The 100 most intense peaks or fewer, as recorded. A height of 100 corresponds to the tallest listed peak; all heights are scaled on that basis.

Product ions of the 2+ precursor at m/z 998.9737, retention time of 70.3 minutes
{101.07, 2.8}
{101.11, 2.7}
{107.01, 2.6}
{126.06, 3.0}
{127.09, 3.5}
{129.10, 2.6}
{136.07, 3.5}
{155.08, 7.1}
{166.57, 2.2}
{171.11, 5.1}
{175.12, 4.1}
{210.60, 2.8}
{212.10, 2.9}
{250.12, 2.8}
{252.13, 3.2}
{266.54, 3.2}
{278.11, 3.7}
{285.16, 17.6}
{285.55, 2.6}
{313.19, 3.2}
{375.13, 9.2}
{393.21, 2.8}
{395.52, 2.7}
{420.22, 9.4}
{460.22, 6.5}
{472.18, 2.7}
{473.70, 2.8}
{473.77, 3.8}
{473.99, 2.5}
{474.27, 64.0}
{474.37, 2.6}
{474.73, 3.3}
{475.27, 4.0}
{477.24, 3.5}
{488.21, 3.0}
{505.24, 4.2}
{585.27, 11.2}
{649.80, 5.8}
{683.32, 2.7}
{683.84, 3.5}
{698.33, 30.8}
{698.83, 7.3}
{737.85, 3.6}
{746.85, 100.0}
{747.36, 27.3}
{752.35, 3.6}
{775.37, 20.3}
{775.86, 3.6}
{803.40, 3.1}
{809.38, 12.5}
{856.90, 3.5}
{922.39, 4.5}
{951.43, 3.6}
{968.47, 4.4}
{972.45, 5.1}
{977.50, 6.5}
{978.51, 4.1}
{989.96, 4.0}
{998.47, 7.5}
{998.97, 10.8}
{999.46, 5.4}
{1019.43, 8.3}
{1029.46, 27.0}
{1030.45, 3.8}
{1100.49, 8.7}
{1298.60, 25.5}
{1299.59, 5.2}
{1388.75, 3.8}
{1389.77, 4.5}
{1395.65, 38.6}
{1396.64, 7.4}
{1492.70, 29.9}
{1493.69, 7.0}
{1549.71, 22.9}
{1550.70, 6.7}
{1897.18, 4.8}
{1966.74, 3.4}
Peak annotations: 127.09 -> GP-28 internal, 136.07 -> imm Y, 155.08 -> GP internal, 171.11 -> b2, 175.12 -> y1, 250.12 -> NY-28 internal, 252.13 -> GPP internal, 278.11 -> NY internal, 285.16 -> b3, 393.21 -> PPPT internal, 474.27 -> y4, 475.27 -> y4+i, 477.24 -> a5, 488.21 -> b5-17, 505.24 -> b5, 585.27 -> b6-17, 649.80 -> y12(2+), 698.33 -> y13(2+), 698.83 -> y13(2+)+i, 737.85 -> y14-18(2+), 746.85 -> y14(2+), 747.36 -> y14(2+)+i, 752.35 -> y6, 775.37 -> y15(2+), 809.38 -> y7, 856.90 -> y16(2+), 968.47 -> b10, 972.45 -> y8, 989.96 -> parent-18(2+), 998.97 -> parent(2+), 1029.46 -> y9, 1100.49 -> y10, 1298.60 -> y12, 1395.65 -> y13, 1396.64 -> y13+i, 1492.70 -> y14, 1549.71 -> y15
Possible identities:
* LGNYGPPPTAGYGYDPTTR - very strong, 99%
Elemental formula: C90H129N23O29; Mass error: +0.1 ppm; Intensity explained: 76%; Bond coverage: 13 of 18; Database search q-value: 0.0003; Neutral mass: 1995.933 Da

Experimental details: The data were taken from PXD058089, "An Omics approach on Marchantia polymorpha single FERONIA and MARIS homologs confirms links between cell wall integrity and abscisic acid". The biological source of the sample is Marchantia polymorpha. Recorded for this sample: run type: fraction series; material: thallus with rhizoids; pooled conditions: Tak-1, Tak-2, Mpfer-1, Mpmri-1; extract: strong cation exchange fractionation; fraction: SCX fraction 5. Enzymatic digestion was performed using trypsin. The spectra come from Q Exactive Plus, and fragmentation was by HCD.